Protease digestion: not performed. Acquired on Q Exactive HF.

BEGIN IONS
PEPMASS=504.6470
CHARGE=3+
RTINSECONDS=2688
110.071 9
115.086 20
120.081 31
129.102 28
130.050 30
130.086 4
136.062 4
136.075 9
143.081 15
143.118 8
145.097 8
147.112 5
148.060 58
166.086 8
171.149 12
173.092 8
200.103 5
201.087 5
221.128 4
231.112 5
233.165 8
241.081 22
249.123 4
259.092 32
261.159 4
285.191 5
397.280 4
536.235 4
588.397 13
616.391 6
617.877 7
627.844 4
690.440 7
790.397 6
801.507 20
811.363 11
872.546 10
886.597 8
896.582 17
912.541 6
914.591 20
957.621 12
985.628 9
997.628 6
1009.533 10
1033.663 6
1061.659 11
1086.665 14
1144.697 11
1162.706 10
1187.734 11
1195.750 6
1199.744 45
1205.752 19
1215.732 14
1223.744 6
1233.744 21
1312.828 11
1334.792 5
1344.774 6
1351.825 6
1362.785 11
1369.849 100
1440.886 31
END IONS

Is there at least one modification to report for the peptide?
None to report.

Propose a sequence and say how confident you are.
AAGILESKRLNLVK
P(correct): 99%
Next best: none found

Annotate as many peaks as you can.
* 147.11 = y1
* 957.62 = y8
* 1086.67 = y9
* 1199.74 = y10
* 1312.83 = y11
* 1369.85 = y12
* 1440.89 = y13
* 143.08 = b2
* 200.10 = b3
* 129.10 = y1-H2O
* 130.09 = y1-NH3
* 115.09 = a2